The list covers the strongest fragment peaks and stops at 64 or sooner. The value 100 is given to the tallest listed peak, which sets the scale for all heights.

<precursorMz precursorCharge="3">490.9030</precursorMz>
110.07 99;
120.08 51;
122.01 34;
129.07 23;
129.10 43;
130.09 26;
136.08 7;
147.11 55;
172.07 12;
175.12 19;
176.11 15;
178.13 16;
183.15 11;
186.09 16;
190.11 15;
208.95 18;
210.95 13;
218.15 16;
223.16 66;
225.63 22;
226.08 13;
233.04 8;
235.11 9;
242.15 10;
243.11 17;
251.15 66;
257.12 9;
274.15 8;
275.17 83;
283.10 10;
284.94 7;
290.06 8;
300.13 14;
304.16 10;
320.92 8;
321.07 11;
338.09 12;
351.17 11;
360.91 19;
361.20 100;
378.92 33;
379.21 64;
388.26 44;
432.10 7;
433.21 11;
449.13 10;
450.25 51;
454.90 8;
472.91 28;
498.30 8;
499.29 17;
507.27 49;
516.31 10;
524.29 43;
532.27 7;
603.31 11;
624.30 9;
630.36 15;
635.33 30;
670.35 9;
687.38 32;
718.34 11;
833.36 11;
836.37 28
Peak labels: 110.07 (H immonium) | 129.07 (AG internal) | 129.10 (y1-H2O) | 130.09 (y1-NH3) | 147.11 (y1) | 172.07 (GN internal) | 186.09 (GQ internal) | 190.11 (b3^2) | 218.15 (y2) | 223.16 (a2) | 225.63 (b4^2) | 242.15 (IQ internal) | 243.11 (NQ internal) | 251.15 (b2) | 257.12 (QAG internal) | 275.17 (y3) | 300.13 (GNQ internal) | 321.07 (C(+45.99)GN internal) | 361.20 (b3-H2O) | 379.21 (b3) | 388.26 (y4) | 449.13 (QC(+45.99)GN internal) | 450.25 (b4) | 499.29 (y5-NH3) | 507.27 (b5) | 516.31 (y5) | 630.36 (y6) | 635.33 (b6) | 670.35 (y7-NH3) | 687.38 (y7) | 836.37 (y8)
Interpretation: HIQAGQC(+45.99)GNQIGAK
Confidence: tentative, 50%
Alternative assignments: HLQAGQC(+45.99)GNQIGAK (tentative, 50%)
These differ only by I and L, which have the same mass.
Measured neutral mass: 1469.687 Da

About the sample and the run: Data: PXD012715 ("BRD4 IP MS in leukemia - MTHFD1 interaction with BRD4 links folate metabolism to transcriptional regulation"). Derived from Homo sapiens. Experimental condition: material: nuclear extract of leukemia cells; treatment: anti-BRD4 pull-down; extract: BRD4 immunopurification, on-bead digest. The proteins had been digested by trypsin. Acquisition: HCD on Q Exactive.